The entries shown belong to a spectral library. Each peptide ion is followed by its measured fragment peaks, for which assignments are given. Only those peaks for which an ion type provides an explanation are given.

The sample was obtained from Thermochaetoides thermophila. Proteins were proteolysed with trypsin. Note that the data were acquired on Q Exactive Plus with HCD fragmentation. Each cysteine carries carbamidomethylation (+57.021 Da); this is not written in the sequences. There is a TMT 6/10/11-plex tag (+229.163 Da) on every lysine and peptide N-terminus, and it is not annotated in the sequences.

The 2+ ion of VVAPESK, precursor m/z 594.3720
230.170:0.784 (tag ion)
301.243:0.313 (a1)
329.238:0.631 (b1)
376.275:0.192 (y1)
400.311:0.056 (a2)
428.306:0.502 (b2)
463.307:0.192 (y2)
471.348:0.065 (a3)
499.343:0.531 (b3)
585.368:0.046 (p-H2O^2)
592.354:0.040 (y3)
689.402:1.000 (y4)
725.440:0.105 (b5)
760.439:0.546 (y5)
812.463:0.164 (b6)
859.508:0.656 (y6)
Confidence: near certain, 99%

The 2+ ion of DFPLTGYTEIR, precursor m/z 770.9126
120.080:0.033 (imm F)
136.075:0.110 (imm Y)
158.092:0.080 (y1-NH3)
175.119:0.434 (y1)
230.170:0.295 (tag ion)
231.097:0.045 (internal-TE)
271.176:0.122 (y2-NH3)
288.202:0.718 (y2)
345.196:0.894 (b1)
464.269:0.377 (a2)
492.264:0.537 (b2)
501.266:0.043 (y4-NH3)
518.292:0.051 (y4)
589.317:0.096 (b3)
674.406:0.077 (a4)
681.355:0.037 (y5)
702.401:0.238 (b4)
738.376:0.152 (y6)
761.907:0.226 (p-H2O^2)
803.450:0.202 (b5)
839.425:0.199 (y7)
860.470:0.305 (b6)
952.506:0.106 (y8)
995.537:0.069 (a7)
1023.530:0.232 (b7)
1032.539:0.057 (y9-NH3)
1049.560:1.000 (y9)
1106.567:0.056 (b8-H2O)
1124.580:0.150 (b8)
1178.614:0.037 (y10-H2O)
1179.612:0.044 (y10-NH3)
1196.627:0.863 (y10)
1225.628:0.092 (a9)
1235.608:0.087 (b9-H2O)
1253.623:0.528 (b9)
Confidence: near certain, 99%

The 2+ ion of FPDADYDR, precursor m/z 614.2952
136.075:0.148 (imm Y)
158.092:0.055 (y1-NH3)
175.119:0.551 (y1)
230.170:1.000 (tag ion)
273.118:0.065 (y2-NH3)
349.243:0.240 (a1)
377.237:0.418 (b1)
399.151:0.067 (internal-PDAD)
453.208:0.512 (y3)
589.317:0.377 (b3)
605.290:0.047 (p-H2O^2)
639.272:0.435 (y5)
677.240:0.051 (internal-PDADYD)
775.380:0.543 (b5)
834.331:0.044 (y7-NH3)
851.352:0.437 (y7)
1053.473:0.235 (b7)
Confidence: very likely, 95%

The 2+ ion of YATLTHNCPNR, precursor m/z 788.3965
110.071:0.161 (imm H)
175.118:0.295 (y1)
230.169:0.963 (tag ion)
272.134:0.130 (y2-NH3)
365.236:0.285 (a1)
369.186:0.172 (y3-NH3)
386.213:0.206 (y3)
393.233:0.636 (b1)
464.270:0.325 (b2)
515.778:0.220 (b7^2)
529.216:0.112 (y4-NH3)
546.245:0.126 (y4)
565.315:0.399 (b3)
595.793:0.254 (b8^2)
650.410:0.091 (a4)
660.284:0.243 (y5)
678.403:0.338 (b4)
701.341:0.142 (b10^2)
779.389:0.229 (p-H2O^2)
779.448:0.303 (b5)
779.885:0.991 (p-NH3^2)
797.341:0.400 (y6)
888.515:0.139 (a6)
898.397:0.501 (y7)
898.498:0.109 (b6-H2O)
916.508:0.164 (b6)
1011.476:0.247 (y8)
1030.543:0.270 (b7)
1095.494:0.088 (y9-NH3)
1112.527:0.522 (y9)
1183.558:1.000 (y10)
1190.582:0.163 (b8)
Confidence: near certain, 99%